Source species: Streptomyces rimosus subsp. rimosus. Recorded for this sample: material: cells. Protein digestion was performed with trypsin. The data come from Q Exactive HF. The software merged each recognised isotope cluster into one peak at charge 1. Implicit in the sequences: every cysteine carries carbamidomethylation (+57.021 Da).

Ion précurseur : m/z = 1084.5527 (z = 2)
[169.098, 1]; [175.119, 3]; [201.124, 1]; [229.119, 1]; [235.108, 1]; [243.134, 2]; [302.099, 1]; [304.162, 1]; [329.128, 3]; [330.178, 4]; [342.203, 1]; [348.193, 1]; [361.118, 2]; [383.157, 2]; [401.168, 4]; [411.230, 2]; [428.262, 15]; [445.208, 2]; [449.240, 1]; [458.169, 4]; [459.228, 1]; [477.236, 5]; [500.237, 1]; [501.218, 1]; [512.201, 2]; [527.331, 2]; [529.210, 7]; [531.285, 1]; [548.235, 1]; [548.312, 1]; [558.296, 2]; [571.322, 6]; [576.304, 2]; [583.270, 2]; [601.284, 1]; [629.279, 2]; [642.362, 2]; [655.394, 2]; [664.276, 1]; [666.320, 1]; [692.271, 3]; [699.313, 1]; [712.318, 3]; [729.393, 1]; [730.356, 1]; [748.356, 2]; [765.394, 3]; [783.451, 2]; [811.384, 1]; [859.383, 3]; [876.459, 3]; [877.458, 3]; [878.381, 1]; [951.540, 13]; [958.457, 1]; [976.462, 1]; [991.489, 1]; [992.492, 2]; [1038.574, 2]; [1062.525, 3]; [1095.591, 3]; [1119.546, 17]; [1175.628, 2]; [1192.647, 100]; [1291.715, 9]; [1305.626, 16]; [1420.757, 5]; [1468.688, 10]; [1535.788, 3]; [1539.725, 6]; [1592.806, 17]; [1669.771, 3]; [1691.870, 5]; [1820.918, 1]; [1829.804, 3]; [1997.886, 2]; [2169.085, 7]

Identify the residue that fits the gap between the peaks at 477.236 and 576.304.
The gap equals 99.068 and corresponds to valine (V), which has a residue mass of 99.068.

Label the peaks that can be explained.
- 169.098: int. PA
- 175.119: y1
- 201.124: int. SI
- 229.119: int. EV
- 235.108: b2
- 243.134: int. IE
- 302.099: int. GDE
- 330.178: b3-H2O
- 342.203: int. IEV
- 348.193: b3
- 401.168: int. EVGD
- 428.262: y4
- 449.240: a4
- 459.228: b4-H2O
- 477.236: b4
- 527.331: y5
- 548.312: a5
- 558.296: b5-H2O
- 576.304: b5
- 655.394: y7
- 748.356: b7
- 783.451: y9
- 859.383: b8-H2O
- 951.540: y11
- 958.457: b9-H2O
- 976.462: b9
- 1038.574: y12
- 1095.591: y13
- 1175.628: y14-NH3
- 1192.647: y14
- 1291.715: y15
- 1420.757: y16
- 1535.788: y17
- 1592.806: y18
- 1691.870: y19
- 1820.918: y20

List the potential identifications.
FSIEVGDEVPGSPAGAGAVPGVR
ID confidence: high

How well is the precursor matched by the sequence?
The theoretical value, m/z 1084.5527, yields a relative error of 0.0 ppm.